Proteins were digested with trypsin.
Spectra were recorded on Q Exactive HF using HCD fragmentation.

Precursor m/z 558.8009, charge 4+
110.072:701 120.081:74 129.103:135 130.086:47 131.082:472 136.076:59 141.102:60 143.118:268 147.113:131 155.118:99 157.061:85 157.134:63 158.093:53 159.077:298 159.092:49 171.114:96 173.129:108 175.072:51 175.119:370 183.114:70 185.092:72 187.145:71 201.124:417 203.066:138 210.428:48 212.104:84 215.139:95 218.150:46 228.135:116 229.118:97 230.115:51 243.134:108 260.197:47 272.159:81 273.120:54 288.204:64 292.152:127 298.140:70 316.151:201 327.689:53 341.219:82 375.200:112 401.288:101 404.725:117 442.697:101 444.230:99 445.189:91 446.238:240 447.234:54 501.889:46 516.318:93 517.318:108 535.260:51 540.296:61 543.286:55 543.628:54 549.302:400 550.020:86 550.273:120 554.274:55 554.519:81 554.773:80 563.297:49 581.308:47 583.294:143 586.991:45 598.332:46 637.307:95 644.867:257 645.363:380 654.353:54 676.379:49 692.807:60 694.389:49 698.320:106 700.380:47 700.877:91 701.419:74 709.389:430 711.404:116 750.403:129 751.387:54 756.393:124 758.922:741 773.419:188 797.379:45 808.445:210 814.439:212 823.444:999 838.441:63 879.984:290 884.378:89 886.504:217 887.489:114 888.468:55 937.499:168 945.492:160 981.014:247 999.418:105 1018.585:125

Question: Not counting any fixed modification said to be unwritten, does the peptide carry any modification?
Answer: None to report.

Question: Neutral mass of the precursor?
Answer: Using (m/z − 1.00728) × 4, the mass is 2231.174 Da.

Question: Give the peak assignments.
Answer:
175.119	y1
288.204	y2
327.689	y5++
808.445	y7
404.725	y7++
1018.585	y9
644.867	y11++
709.389	y12++
758.922	y13++
823.444	y14++
549.302	y14+++
879.984	y15++
586.991	y15+++
937.499	y16++
981.014	y17++
159.077	b2
272.159	b3
158.093	y1-NH3
700.380	y12-H2O++
700.877	y12-NH3++
750.403	y13-NH3++
814.439	y14-H2O++
131.082	a2
173.129	int. IS-CO
175.072	int. SD-CO
183.114	int. IS-H2O
201.124	int. IS
203.066	int. SD
212.104	int. TQ-H2O
215.139	int. IE-CO
229.118	int. DI
230.115	int. TQ
243.134	int. IE
298.140	int. ISD-H2O
316.151	int. ISD
110.072	imm(H)
645.363	y11++ iso1

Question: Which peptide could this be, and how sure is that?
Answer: SAISDIEVENRPLPGHTQLR
Estimated confidence: 99%